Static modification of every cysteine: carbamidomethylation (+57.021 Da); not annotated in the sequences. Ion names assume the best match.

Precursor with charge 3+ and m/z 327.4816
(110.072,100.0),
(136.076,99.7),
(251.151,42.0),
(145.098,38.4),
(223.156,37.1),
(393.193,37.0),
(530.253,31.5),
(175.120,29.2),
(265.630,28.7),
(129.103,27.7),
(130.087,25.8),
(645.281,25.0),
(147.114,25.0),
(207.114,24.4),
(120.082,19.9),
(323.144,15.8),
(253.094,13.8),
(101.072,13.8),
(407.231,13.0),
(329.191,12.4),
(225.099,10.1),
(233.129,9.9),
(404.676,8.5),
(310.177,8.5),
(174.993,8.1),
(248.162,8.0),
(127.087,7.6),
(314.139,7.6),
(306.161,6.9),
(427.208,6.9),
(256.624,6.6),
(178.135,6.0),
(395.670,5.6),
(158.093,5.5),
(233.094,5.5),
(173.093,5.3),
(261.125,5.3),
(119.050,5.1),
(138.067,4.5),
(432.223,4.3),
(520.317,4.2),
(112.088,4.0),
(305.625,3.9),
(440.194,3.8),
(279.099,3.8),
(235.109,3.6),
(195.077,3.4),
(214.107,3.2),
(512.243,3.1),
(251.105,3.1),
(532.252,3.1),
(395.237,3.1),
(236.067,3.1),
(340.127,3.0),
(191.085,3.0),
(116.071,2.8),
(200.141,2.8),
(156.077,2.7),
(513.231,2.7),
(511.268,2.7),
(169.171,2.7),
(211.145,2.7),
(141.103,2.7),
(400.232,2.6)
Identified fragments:
110.072: imm H
112.088: imm R-NH3
136.076: imm Y
145.098: a2
158.093: y1-NH3
173.093: b2
175.120: y1
207.114: internal AY-CO
225.099: internal HS
235.109: internal AY
251.105: internal YD-CO
253.094: internal DH
256.624: y4-H2O++
265.630: y4++
279.099: internal YD
306.161: y2
314.139: y5-H2O++
323.144: y5++
340.127: internal DHS
393.193: y3
395.670: y6-H2O++
404.676: y6++
440.194: y7++
512.243: y4-H2O
513.231: y4-NH3
530.253: y4
645.281: y5
Call: TAYDHSMR
Assignment confidence: high, 99%
Mods: none; Molecular formula: C40H61N13O14S; Error: +4.9 ppm; Backbone bonds with an ion: 7 of 7; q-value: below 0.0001; From protein: NADH dehydrogenase [ubiquinone] 1 beta subcomplex subunit 9 (CAALFM_C602740WA, A0A1D8PPZ0); Position in protein: 26-33; Stretches of unproven order: none

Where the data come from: The biological source of the sample is Candida albicans. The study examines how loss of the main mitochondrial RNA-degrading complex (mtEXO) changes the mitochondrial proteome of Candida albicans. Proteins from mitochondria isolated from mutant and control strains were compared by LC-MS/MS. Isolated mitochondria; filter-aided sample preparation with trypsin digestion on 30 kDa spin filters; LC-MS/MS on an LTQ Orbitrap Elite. Recorded for this sample: material: isolated mitochondria; extract: FASP trypsin digest. Protease: trypsin. The peptide ions were fragmented by HCD; the mass spectrometer was LTQ Orbitrap Elite.